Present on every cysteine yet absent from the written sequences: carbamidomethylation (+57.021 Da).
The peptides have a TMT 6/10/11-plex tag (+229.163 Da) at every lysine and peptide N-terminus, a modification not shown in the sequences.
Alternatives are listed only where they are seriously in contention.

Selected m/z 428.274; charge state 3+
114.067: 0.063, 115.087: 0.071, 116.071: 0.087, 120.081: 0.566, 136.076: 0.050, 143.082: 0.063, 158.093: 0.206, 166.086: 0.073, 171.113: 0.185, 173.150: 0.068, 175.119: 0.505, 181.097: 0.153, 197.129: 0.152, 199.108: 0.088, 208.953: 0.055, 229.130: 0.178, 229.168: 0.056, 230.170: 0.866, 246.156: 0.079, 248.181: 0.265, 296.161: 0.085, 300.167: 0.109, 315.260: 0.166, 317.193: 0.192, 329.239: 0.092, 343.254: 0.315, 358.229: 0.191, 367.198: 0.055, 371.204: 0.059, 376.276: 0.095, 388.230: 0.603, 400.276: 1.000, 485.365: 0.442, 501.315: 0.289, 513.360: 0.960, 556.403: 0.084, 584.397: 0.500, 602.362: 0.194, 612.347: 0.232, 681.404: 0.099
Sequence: LGLAPTIAAAR
Posterior probability: 99%
Other possibilities: none found
PTMs: only the fixed ones | Theoretical neutral mass: 1281.7972 Da | Explained intensity: 77% | Protein: Small ribosomal subunit protein uS4c (rps4, Q4G3A4) | Neutral mass: 1281.800 Da | Order not shown by the fragments: none
Peak annotations: 115.09 is int AA-28, 143.08 is int AA, 158.09 is y1-17, 171.11 is int GL, 175.12 is y1, 181.10 is int PT-18, 199.11 is int PT, 229.13 is y2-17, 230.17 is intact tag, 246.16 is y2, 300.17 is y3-17, 315.26 is a1, 317.19 is y3, 343.25 is b1, 371.20 is y4-17, 388.23 is y4, 400.28 is b2, 485.37 is a3, 501.32 is y5, 513.36 is b3, 556.40 is a4, 584.40 is b4, 602.36 is y6, 681.40 is y7-18

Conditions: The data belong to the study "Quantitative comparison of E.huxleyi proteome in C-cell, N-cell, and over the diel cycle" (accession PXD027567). Sample organism: Emiliania huxleyi. The proteins were cleaved with trypsin. Fragment spectra were generated by HCD and measured on Q Exactive HF.